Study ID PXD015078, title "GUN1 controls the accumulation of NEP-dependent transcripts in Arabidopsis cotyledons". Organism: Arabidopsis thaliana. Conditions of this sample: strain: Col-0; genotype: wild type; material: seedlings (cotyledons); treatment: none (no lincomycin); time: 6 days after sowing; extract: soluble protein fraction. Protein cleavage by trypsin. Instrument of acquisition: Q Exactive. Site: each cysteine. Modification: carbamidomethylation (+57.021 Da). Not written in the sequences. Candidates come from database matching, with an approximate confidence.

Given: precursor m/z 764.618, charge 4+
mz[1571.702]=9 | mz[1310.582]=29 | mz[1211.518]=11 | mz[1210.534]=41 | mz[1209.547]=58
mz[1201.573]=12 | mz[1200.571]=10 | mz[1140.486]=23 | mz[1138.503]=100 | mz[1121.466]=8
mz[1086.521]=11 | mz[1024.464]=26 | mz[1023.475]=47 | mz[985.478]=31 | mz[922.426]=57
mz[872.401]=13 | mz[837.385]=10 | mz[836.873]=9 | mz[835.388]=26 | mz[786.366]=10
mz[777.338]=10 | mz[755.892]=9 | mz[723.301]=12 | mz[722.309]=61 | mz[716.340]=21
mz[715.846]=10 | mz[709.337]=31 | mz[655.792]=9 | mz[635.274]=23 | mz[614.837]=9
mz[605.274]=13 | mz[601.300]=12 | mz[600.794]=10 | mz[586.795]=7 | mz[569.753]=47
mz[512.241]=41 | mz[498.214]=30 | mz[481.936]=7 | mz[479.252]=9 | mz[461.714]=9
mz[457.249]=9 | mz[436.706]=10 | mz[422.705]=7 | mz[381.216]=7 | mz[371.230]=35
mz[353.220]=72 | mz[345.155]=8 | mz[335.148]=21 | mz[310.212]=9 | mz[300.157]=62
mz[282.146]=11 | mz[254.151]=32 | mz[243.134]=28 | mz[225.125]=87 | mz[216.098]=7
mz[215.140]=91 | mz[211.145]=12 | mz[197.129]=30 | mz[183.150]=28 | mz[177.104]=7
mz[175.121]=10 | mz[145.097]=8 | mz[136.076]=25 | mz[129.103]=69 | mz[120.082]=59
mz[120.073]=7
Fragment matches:
  1138.503 y(9)
  215.140 a(2)
  225.125 b(2)-H2O
  300.157 b(3)
  722.309 y(5)
  120.082 imm F
  1209.547 y(10)
  922.426 y(7)
  1023.475 y(8)
  569.753 y(9)^2
  512.241 y(8)^2
  254.151 GVP internal
  709.337 PIVM[+15.9949]HD internal
  197.129 VP internal
  498.214 y(3)
  1310.582 y(11)
  183.150 PI-CO internal
  243.134 b(2)
  835.388 y(6)
  136.076 imm Y
  635.274 y(4)
  335.148 y(2)
  605.274 y(10)^2
  211.145 PI internal
  282.146 b(3)-H2O
  777.338 y(14)-H2O^2
  175.121 y(1)
  457.249 PIVM[+15.9949] internal
  655.792 y(11)^2
  461.714 y(7)^2
  836.873 y(15)^2
  1571.702 y(14)
  310.212 VPI internal
  1121.466 y(9)-NH3
  216.098 TGG internal
  381.216 b(4)-H2O
First choice: ELGVPIVM[+15.9949]HDYLTGGFTAN[+0.9840]TSLSHYCR
Estimated probability: 95%
Modifications: oxidation on M8 and deamidation on N19 | Molecular formula: C134H203N35O43S2 | Bond coverage: 15 of 26 | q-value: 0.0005 | Source protein: Ribulose bisphosphate carboxylase large chain (rbcL, O03042) | Location: 259-285 | Organism: Arabidopsis thaliana | Stretches of unproven order: E1-L2, V4-L12, G14-F16